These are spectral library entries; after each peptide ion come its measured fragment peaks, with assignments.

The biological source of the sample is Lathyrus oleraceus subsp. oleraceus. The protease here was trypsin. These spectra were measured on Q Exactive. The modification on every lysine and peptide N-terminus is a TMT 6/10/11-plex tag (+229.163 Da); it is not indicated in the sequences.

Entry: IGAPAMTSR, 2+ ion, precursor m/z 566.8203
112.087 (5) [R-NH3 immonium] 115.087 (6) 116.071 (5) 158.092 (12) [y1-NH3] 169.097 (13) 173.150 (9)
175.119 (22) [y1] 186.153 (14) 226.119 (4) [internal GAP] 230.170 (99) [cleaved tag] 245.124 (7) [y2-NH3] 247.197 (7)
251.248 (100) 253.242 (84) 253.254 (82) 255.248 (77) 255.261 (60) 257.255 (54)
257.268 (36) 261.269 (31) 262.151 (6) [y2] 273.212 (11) 289.207 (10) 300.138 (9) [internal PAM]
301.244 (9) 315.259 (21) [a1] 317.202 (10) 343.254 (12) [b1] 346.171 (4) [y3-NH3] 363.198 (5) [y3]
374.223 (9) 375.312 (6) 376.276 (18) 400.275 (19) [b2] 401.185 (6) [internal PAMT] 428.197 (5)
431.283 (6) 443.318 (9) [a3] 463.309 (11) 471.278 (5) 471.313 (43) [b3] 488.796 (10)
549.833 (4) 557.828 (6) 562.379 (5) 611.406 (13) [a5] 617.384 (5) 639.403 (43) [b5]
645.301 (11) [y6-NH3] 662.328 (11) [y6] 733.366 (5) [y7] 770.440 (7) [b6] 786.516 (4) 790.386 (33) [y8]
815.971 (4) 869.495 (4) 904.470 (5) 961.493 (5) 975.515 (20) 977.516 (43)
984.438 (5) 1003.629 (37) 1082.659 (37) 1132.635 (62) [p]
Probability correct: 99%

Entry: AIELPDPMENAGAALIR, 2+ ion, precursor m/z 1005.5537
110.072 (3) 120.081 (3) 158.093 (2) [y1-NH3] 173.150 (2) 175.119 (14) [y1] 186.153 (3)
188.160 (4) 213.087 (4) [internal PD] 227.113 (2) 229.101 (3) [internal PM] 230.170 (46) [cleaved tag] 243.134 (4) [internal IE]
253.248 (46) 255.256 (45) 257.261 (39) 259.269 (27) 271.176 (2) [y2-NH3] 273.212 (18) [a1]
284.124 (2) 297.120 (2) 301.207 (44) [b1] 301.243 (2) 311.146 (2) 358.143 (5) [internal PME]
376.276 (6) 386.296 (12) [a2] 401.203 (3) 414.291 (30) [b2] 423.187 (3) 472.185 (4) [internal PMEN]
472.324 (3) [y4] 498.219 (3) 515.339 (16) [a3] 517.283 (2) 543.224 (3) [internal PMENA] 543.334 (68) [b3]
555.240 (3) 570.223 (2) [internal PDPME] 575.399 (2) 583.215 (2) 600.384 (2) [y6] 628.423 (5) [a4]
654.254 (3) 656.418 (20) [b4] 671.419 (3) [y7] 701.415 (4) 716.377 (2) 725.295 (3)
768.437 (3) [y8-NH3] 785.464 (8) [y8] 838.378 (2) 850.484 (2) [b6-H2O] 868.497 (22) [b6] 914.505 (2) [y9]
965.553 (4) [b7] 1060.602 (6) 1124.584 (2) [y11-H2O] 1125.587 (2) [y11-H2O isotope] 1142.600 (100) [y11] 1354.681 (10) [y13]
1410.715 (3) [b11] 1468.771 (2) 1854.987 (2) 2008.513 (2)
Probability correct: 99%

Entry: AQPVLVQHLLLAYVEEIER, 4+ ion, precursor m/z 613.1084
110.072 (38) [H immonium] 116.071 (3) 119.049 (3) 136.076 (41) [Y immonium] 169.134 (3) [internal PV-CO] 175.119 (20) [y1]
197.129 (3) [internal PV] 201.123 (4) [internal VE-CO] 215.138 (7) [internal EI-CO] 221.103 (3) 223.155 (3) [internal HL-CO] 228.134 (3) [internal VQ]
229.118 (5) [internal VE] 230.170 (6) [cleaved tag] 231.098 (3) [internal EE-CO] 235.144 (4) 241.082 (4) [internal EE-H2O] 243.134 (3) [internal EI]
249.098 (3) 251.150 (5) [internal HL] 253.250 (6) 255.258 (7) 257.265 (6) 259.092 (8) [internal EE]
259.267 (5) 266.125 (2) [internal QH] 269.124 (5) 287.135 (4) [y2-NH3] 301.207 (6) [b1] 304.162 (8) [y2]
326.170 (2) 346.224 (3) 358.161 (3) [internal VEE] 376.275 (3) 401.271 (4) [a2] 417.245 (18) [y3]
429.266 (36) [b2] 451.230 (3) 528.278 (3) [y4-H2O] 530.278 (3) 543.322 (3) [b8-NH3^2+] 546.288 (18) [y4]
597.392 (9) [a4] 625.387 (23) [b4] 650.916 (2) 657.320 (6) [y5-H2O] 675.330 (44) [y5] 710.475 (2) [a5]
715.358 (6) 738.471 (40) [b5] 774.400 (20) [y6] 814.430 (3) 837.539 (35) [b6] 854.563 (2)
937.466 (3) [y7] 965.599 (59) [b7] 1042.533 (4) 1058.668 (9) 1074.663 (11) [a8] 1102.657 (100) [b8]
1187.744 (10) [a9] 1215.741 (70) [b9] 1328.823 (44) [b10] 1441.910 (9) [b11]
Probability correct: 99%

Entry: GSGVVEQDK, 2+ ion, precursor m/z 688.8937
110.071 (10) 173.150 (3) 175.119 (3) 175.156 (2) 186.153 (3) 188.160 (7)
211.108 (1) 229.118 (2) 230.170 (68) [cleaved tag] 244.093 (1) 244.129 (1) [internal SGV] 248.181 (1)
253.245 (75) 255.259 (99) 257.265 (100) 259.197 (3) [a1] 259.266 (84) 282.145 (2)
287.192 (8) [b1] 313.244 (2) 315.255 (2) 331.253 (2) 344.195 (1) 344.214 (2)
346.229 (6) [a2] 351.311 (4) 359.249 (1) [y1-NH3] 374.224 (8) [b2] 375.273 (1) 376.276 (47) [y1]
403.251 (4) [a3] 431.245 (24) [b3] 445.262 (1) 457.326 (2) 491.303 (7) [y2] 502.319 (28) [a4]
502.356 (1) 530.314 (37) [b4] 601.388 (4) [a5] 602.336 (2) [y3-NH3] 619.362 (12) [y3] 629.382 (21) [b5]
730.439 (6) 748.404 (12) [y4] 758.425 (19) [b6] 775.452 (2) 847.473 (11) [y5] 858.491 (2) [a7]
886.484 (7) [b7] 946.533 (1) [y6] 1001.508 (20) [b8] 1001.601 (1) 1003.567 (3) [y7] 1019.522 (8)
1091.599 (1) 1147.616 (4) 1175.645 (1) 1201.642 (8) 1204.645 (3) 1218.654 (8)
1219.656 (25) 1221.664 (23) 1358.761 (2) 1376.780 (61) [p]
Probability correct: 99%